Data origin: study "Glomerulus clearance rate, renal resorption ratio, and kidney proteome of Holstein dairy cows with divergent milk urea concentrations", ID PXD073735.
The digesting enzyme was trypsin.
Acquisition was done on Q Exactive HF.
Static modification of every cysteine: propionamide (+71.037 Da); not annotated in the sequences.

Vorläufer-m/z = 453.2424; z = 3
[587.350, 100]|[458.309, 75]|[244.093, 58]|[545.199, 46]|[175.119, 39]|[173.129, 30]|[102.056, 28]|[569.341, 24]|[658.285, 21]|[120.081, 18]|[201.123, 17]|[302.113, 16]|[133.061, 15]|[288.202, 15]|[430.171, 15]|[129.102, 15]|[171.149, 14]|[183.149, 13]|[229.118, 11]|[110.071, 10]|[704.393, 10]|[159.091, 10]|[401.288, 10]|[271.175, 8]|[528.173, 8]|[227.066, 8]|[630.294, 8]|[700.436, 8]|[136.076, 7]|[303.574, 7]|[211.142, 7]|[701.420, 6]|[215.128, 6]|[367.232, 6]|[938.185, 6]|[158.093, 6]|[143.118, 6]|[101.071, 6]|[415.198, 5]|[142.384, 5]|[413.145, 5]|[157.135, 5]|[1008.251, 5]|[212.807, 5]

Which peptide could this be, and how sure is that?
DQWDIIEGLIR
Estimated confidence: 0.99
Other candidates: n/a

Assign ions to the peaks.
[(101.071, "imm(Q)"), (102.056, "imm(E)"), (158.093, "y1-NH3"), (159.091, "imm(W)"), (175.119, "y1"), (201.123, "internal-DI-CO"), (227.066, "b2-NH3"), (229.118, "internal-DI"), (244.093, "b2"), (271.175, "y2-NH3"), (288.202, "y2"), (302.113, "internal-WD"), (401.288, "y3"), (413.145, "b3-NH3"), (415.198, "internal-WDI"), (430.171, "b3"), (458.309, "y4"), (528.173, "b4-NH3"), (545.199, "b4"), (569.341, "y5-H2O"), (587.350, "y5"), (658.285, "b5"), (700.436, "y6")]

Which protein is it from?
2,4-dienoyl-CoA reductase [(3E)-enoyl-CoA-producing], mitochondrial (DECR1, A0A3Q1LNW7), residues 314 to 324.

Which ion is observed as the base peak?
m/z 587.350 is due to y5, that is, the last 5 residues (EGLIR), charge 1+.

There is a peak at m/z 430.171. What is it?
The peak at m/z 430.171 is assigned to b3, which represents the first 3 residues (DQW), charge 1+.

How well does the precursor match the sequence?
Computed m/z 453.2419, giving +1.2 ppm error.